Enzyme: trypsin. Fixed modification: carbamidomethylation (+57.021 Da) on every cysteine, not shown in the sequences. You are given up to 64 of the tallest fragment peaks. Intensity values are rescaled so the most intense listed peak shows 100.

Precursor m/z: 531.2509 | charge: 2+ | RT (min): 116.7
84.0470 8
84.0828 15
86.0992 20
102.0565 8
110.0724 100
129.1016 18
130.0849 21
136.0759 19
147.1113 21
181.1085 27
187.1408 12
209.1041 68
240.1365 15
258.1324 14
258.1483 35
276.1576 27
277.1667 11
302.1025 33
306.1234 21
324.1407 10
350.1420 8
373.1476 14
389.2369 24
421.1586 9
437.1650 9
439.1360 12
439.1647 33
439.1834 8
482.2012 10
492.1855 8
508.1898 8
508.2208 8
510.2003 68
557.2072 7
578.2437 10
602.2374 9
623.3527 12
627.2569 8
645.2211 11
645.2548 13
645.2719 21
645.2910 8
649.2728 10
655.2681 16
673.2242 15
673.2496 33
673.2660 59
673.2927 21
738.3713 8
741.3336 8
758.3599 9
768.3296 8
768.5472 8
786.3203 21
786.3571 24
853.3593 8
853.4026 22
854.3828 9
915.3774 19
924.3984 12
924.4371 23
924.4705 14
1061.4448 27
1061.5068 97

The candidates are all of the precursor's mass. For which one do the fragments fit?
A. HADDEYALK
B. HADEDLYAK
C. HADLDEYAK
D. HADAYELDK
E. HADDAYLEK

Option E.

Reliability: 99%
Peak annotations: 110.07: Imm-H, 1061.51: precursor, 510.20: b5, 209.10: b2, 258.15: y2-H2O, 673.25: b6, 439.16: b4, 302.10: ADD internal, 181.11: a2, 276.16: y2, 786.36: b7, 389.24: y3, 924.44: y8, 853.40: y7, 147.11: y1, 645.27: a6, 130.08: y1-NH3, 306.12: b3-H2O, 86.10: Imm-L/I, 915.38: b8, 136.08: Imm-Y, 129.10: y1-H2O, 655.27: b6-H2O, 84.08: Imm-K-NH3, 623.35: y5, 324.14: b3, 482.20: a5, 421.16: b4-H2O, 758.36: a7, 738.37: y6, 768.33: b7-H2O, 350.14: DAY internal, 84.05: Imm-E-H2O, 102.06: Imm-E, 492.19: b5-H2O